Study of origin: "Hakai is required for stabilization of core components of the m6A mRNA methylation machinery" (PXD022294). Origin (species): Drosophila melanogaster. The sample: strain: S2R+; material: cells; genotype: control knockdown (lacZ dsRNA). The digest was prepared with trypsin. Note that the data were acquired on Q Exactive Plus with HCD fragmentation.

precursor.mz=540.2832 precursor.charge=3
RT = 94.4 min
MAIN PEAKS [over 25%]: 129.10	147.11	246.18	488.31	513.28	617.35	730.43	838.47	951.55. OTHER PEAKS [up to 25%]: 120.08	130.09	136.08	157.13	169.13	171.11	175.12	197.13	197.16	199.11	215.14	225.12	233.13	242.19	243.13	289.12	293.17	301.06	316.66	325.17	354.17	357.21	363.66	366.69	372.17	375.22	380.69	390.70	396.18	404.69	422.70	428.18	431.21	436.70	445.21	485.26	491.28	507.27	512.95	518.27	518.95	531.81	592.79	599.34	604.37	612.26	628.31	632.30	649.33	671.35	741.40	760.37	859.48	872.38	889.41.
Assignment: M[+15.9949]LKENQEIELEVK
Match probability: 0.99
Mods: oxidation on M1
Molecular formula: C69H119N17O25S
Monoisotopic mass: 1617.8284 Da
Explained intensity: 59%
Bonds covered: 9 of 12
Measured neutral mass: 1617.828 Da
Fragment ions: y1-H2O at 129.10 | y1-NH3 at 130.09 | y1 at 147.11 | b2-CH4SO at 197.13 | internal-EI-CO at 215.14 | internal-EI-H2O at 225.12 | a2 at 233.13 | internal-EI at 243.13 | y2 at 246.18 | b5 2+ at 316.66 | y3-H2O at 357.21 | b6-NH3 2+ at 372.17 | y3 at 375.22 | b6 2+ at 380.69 | b7-NH3 2+ at 436.70 | b7 2+ at 445.21 | internal-EIEL at 485.26 | y4 at 488.31 | b4 at 518.27 | precursor-CH4SO 3+ at 518.95 | y5-H2O at 599.34 | y5 at 617.35 | b5 at 632.30 | y11-NH3 2+ at 671.35 | y6 at 730.43 | b6 at 760.37 | y7 at 859.48 | b7-NH3 at 872.38 | b7 at 889.41
Probably mixed in: KISFLASSVK, 2+, precursor 540.33. Ions: b2 at 242.19 | y5 at 491.28 | y6 at 604.37 | y8 at 838.47 | y9 at 951.55